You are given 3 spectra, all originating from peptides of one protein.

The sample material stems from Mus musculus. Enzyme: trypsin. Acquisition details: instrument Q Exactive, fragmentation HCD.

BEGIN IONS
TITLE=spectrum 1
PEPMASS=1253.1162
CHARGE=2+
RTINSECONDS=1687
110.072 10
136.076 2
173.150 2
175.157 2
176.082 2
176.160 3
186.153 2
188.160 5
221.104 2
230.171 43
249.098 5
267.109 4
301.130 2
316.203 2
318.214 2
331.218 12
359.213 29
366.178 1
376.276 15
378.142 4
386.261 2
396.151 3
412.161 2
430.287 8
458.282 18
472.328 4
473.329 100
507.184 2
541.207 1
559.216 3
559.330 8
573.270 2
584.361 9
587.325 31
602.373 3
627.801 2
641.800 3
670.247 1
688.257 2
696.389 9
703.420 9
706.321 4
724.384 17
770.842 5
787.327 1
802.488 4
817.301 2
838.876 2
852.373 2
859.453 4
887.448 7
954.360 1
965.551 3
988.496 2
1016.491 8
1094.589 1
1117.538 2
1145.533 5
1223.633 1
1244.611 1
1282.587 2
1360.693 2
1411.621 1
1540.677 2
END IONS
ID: (tmt)-EVEHYEEHEEYVTEPK(tmt), probability 99%
Peak identities:
y2 473.33
tag ion 230.17
b3 587.33
b1 359.21
b2 458.28
b4 724.38
y1 376.28
a1 331.22
imm(H) 110.07
y4 703.42
a4 696.39
y3-H2O 584.36
a3 559.33
b6 1016.49
a2 430.29
b5 887.45
b10 2+ 770.84
b7 1145.53
int(EH-H2O) 249.10
b9 2+ 706.32
y5 802.49
int(EH) 267.11
a5 859.45
int(EEH-H2O) 378.14
y6 965.55
y3 602.37
int(EEH) 396.15
b8 2+ 641.80
int(EHYE) 559.22
imm(Y) 136.08
int(HY) 301.13
b11 2+ 852.37
b8 1282.59
a7 1117.54
b10 1540.68
y9 1360.69
a6 988.50
y8 1223.63
int(VEH) 366.18
parent-NH3 2+ 1244.61
y7 1094.59

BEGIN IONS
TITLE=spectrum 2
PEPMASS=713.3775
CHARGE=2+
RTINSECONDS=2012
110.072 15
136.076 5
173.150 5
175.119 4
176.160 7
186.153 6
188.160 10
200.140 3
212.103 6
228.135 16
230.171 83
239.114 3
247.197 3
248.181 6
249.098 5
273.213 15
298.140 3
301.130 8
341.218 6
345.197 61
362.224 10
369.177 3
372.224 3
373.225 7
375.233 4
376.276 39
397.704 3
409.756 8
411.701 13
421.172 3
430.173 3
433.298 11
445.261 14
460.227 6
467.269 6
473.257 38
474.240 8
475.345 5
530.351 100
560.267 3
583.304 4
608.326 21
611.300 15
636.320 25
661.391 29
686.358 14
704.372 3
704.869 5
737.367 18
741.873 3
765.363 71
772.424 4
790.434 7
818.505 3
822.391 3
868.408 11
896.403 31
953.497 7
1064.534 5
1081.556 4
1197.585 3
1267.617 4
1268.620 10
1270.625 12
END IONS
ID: (tmt)-DQYEMPGK(tmt), probability 99%
Peak identities:
y3 530.35
tag ion 230.17
b4 765.36
b1 345.20
y1 376.28
b2 473.26
b5 896.40
y4 661.39
b3 636.32
a3 608.33
a4 737.37
a2 445.26
a5 868.41
y2 433.30
y5 790.43
y6 953.50
imm(Y) 136.08
y7-NH3 1064.53
parent-NH3 2+ 704.87
y5-H2O 772.42
y7 1081.56
int(QYE) 421.17
parent-H2O 2+ 704.37

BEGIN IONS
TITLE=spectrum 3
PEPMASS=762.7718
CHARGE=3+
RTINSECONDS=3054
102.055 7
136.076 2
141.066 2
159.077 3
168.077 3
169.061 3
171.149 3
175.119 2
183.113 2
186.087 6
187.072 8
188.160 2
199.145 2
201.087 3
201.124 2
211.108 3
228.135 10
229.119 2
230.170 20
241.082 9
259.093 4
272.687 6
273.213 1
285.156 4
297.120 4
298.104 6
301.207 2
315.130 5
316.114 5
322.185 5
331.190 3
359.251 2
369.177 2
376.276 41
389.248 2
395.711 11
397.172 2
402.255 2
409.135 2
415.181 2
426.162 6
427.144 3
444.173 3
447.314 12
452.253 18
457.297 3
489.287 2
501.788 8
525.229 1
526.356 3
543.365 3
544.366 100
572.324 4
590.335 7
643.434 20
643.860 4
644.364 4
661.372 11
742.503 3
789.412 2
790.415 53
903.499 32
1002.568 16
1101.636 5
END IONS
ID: (tmt)-ATSTAELVVQGEEVVPAK(tmt), probability 99%
Peak identities:
y3 544.37
b6 790.42
y1 376.28
b7 903.50
tag ion 230.17
y4 643.43
b8 1002.57
y2 447.31
b5 661.37
int(VQ) 228.14
int(EE-H2O) 241.08
int(GE) 187.07
imm(E) 102.06
b4 590.34
int(GEE-H2O) 298.10
y3 2+ 272.69
int(QG) 186.09
int(QGE) 315.13
int(GEE) 316.11
b9 1101.64
int(EE) 259.09
int(VQG) 285.16
b4-H2O 572.32
int(QGE-H2O) 297.12
y5 742.50
int(QGEE) 444.17
int(GE-H2O) 169.06
int(VV-CO) 171.15
int(AE) 201.09
int(EV-H2O) 211.11
y3-H2O 526.36
int(GE-CO) 159.08
int(EV-CO) 201.12
int(VV) 199.15
b3 489.29
int(EV) 229.12
b1 301.21
b2 402.26
int(GEEV) 415.18
y1-NH3 359.25
a1 273.21

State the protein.
Titin (Ttn, A2ASS6).